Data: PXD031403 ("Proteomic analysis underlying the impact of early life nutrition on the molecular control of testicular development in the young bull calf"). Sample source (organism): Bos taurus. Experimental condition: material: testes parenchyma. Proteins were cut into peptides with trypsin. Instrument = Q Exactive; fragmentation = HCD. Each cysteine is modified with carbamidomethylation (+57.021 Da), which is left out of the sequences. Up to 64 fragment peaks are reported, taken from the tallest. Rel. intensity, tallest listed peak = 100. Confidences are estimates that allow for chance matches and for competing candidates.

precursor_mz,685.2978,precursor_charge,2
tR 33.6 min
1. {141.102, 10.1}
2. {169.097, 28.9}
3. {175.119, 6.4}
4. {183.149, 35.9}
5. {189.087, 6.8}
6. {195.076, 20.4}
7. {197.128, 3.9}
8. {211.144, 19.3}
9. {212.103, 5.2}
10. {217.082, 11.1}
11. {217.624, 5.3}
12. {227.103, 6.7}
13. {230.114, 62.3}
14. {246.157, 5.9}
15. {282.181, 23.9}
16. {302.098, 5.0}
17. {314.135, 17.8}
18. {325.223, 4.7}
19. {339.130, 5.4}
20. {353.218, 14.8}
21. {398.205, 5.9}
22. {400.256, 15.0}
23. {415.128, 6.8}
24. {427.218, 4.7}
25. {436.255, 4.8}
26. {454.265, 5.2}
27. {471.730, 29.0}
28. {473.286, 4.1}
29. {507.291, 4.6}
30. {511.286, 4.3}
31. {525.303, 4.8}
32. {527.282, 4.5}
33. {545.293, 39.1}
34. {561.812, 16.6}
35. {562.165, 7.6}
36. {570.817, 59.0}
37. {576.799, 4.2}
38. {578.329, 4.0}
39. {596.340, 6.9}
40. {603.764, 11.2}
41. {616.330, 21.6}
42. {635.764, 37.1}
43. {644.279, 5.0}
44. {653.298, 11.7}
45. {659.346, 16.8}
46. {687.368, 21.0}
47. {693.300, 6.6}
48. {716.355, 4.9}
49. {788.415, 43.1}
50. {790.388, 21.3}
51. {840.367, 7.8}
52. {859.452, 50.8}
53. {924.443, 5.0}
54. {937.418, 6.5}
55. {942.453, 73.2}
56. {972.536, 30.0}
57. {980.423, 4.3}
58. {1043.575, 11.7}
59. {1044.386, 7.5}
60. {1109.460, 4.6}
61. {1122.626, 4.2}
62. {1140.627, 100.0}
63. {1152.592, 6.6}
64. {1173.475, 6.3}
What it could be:
1) VPEGM[+15.9949]FGTCAER (probable)
Formula: C56H88N16O20S2 | Calculated mass: 1368.5802 Da | Matched intensity: 9% | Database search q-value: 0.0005 | Source protein: LOC515676 protein (LOC515676, A6QPB8) | Neutral mass: 1368.581 Da
Annotation: 175.119 = y1 | 197.128 = b2 | 603.764 = y11-CH4SO 2+ | 635.764 = y11 2+ | 653.298 = prec-CH4SO 2+ | 693.300 = y6 | 840.367 = y7 | 980.423 = y9-CH4SO | 1173.475 = y10
Probably mixed in: TQPALATAAPATEK (2+, m/z 685.37): 230.114 = b2 | 398.205 = b4 | 511.286 = b5 | 545.293 = y5 | 616.330 = y6 | 687.368 = y7 | 788.415 = y8 | 859.452 = y9 | 972.536 = y10 | 1043.575 = y11 | 1140.627 = y12